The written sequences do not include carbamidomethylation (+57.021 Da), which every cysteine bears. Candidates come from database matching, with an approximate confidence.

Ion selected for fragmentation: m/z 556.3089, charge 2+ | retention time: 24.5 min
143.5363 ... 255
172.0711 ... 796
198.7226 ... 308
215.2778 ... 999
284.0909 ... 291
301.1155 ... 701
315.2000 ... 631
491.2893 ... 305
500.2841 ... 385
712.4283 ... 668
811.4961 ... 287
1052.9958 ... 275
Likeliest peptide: NGEVLVGQPAK
Match confidence: 99%
Chemical formula: C48H82N14O16
Share of listed intensity explained: 64%
Bonds covered: 5 of 10
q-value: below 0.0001
Stretches of unproven order: N1-G2, L5-V6, G7-Q8, P9-K11
Marked peaks:
172.0711	b2
284.0909	b3-NH3
301.1155	b3
315.2000	y3
500.2841	y5
712.4283	y7
811.4961	y8

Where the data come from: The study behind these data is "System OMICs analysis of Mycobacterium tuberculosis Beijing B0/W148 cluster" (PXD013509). The sample material stems from Mycobacterium tuberculosis. The sample: material: cells; medium: Middlebrook 7H9 with OADC; extract: whole-cell lysate, in-gel trypsin digest. The protein sample was treated with trypsin for digestion. Instrument used: Q Exactive.